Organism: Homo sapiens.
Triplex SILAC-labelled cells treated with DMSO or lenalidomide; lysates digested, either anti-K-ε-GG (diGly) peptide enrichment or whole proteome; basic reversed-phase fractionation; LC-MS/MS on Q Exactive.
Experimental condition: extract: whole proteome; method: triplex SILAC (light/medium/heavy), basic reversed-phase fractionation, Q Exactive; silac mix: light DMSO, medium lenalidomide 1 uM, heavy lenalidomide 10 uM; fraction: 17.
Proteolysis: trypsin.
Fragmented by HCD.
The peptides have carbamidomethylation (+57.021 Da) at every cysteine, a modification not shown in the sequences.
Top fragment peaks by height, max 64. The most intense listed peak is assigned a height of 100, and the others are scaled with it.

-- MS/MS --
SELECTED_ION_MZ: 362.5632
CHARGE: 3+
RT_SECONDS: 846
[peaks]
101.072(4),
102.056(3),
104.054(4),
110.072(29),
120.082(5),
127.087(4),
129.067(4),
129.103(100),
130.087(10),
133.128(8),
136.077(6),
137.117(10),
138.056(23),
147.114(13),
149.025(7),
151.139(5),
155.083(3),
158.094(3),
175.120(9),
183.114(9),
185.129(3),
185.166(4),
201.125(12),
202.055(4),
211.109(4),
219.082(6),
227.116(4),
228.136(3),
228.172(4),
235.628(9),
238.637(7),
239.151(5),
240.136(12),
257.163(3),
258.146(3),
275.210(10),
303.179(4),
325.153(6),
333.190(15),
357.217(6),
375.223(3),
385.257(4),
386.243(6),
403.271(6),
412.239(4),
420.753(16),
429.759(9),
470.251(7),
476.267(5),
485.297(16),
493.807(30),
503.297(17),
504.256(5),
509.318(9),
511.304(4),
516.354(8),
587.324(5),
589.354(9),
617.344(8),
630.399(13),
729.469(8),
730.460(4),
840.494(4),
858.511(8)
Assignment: VKEVNLQKK (prob. 99%)
Modifications: none | Explained intensity: 47% | Cleavages seen: 8 of 8 | Source protein: U3 small nucleolar RNA-associated protein NOL7 (NOL7, Q9UMY1) | Residues: 137-145
Fragment assignments:
immonium Q: 101.072
immonium E: 102.056
y1-H2O: 129.103
y1-NH3: 130.087
y1: 147.114
b2: 228.172
y2: 275.210
b3: 357.217
y3-H2O: 385.257
y3-NH3: 386.243
y3: 403.271
y7-H2O++: 420.753
y7++: 429.759
y8-NH3++: 485.297
y8++: 493.807
y4: 516.354
y5: 630.399
y6: 729.469
y7-H2O: 840.494
y7: 858.511